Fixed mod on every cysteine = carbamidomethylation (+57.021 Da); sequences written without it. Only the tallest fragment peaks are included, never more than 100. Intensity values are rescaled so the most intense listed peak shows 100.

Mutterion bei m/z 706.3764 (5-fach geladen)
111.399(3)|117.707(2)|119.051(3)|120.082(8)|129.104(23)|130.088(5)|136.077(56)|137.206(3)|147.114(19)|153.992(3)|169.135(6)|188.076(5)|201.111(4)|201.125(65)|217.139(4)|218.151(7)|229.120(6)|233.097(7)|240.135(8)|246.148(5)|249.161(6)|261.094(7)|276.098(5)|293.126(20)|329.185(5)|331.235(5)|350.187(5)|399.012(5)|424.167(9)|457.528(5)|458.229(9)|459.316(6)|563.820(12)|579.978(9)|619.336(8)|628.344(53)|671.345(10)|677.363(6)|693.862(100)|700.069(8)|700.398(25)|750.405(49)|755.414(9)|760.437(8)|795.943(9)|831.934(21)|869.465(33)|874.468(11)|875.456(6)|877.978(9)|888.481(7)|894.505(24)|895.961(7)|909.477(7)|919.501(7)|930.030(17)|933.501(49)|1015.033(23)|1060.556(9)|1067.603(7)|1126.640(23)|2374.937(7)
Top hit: DIQTNVYIKHPVSLEQYLMEGSYNKVFLAK
Reliability: 90%
Chemical formula: C162H251N39O47S
Calculated monoisotopic mass: 3526.8170 Da
Precursor mass error: +8.1 ppm
Bond coverage: 13 of 29
Observed mass: 3526.846 Da
Order not fixed by the main ion series: D1-I2, Q3-T4, N5-V6, Y7-V12, S13-E15, G21-F27
Fragment matches: 147.114 (y1), 218.151 (y2), 331.235 (y3), 1126.640 (y10), 563.820 (y10^2+), 628.344 (y11^2+), 693.862 (y12^2+), 750.405 (y13^2+), 831.934 (y14^2+), 895.961 (y15^2+), 1060.556 (y18^2+), 229.120 (b2), 458.229 (b4), 671.345 (b6), 869.465 (b15^2+), 579.978 (b15^3+), 933.501 (b16^2+), 1015.033 (b17^2+), 129.104 (y1-H2O), 130.088 (y1-NH3), 619.336 (y11-H2O^2+), 795.943 (b14-H2O^2+), 201.125 (a2), 329.185 (a3), 233.097 (int. ME-CO), 261.094 (int. ME), 120.082 (imm F), 136.077 (imm Y)

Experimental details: Derived from Homo sapiens. Protease for the digest: trypsin. Acquired with HCD fragmentation.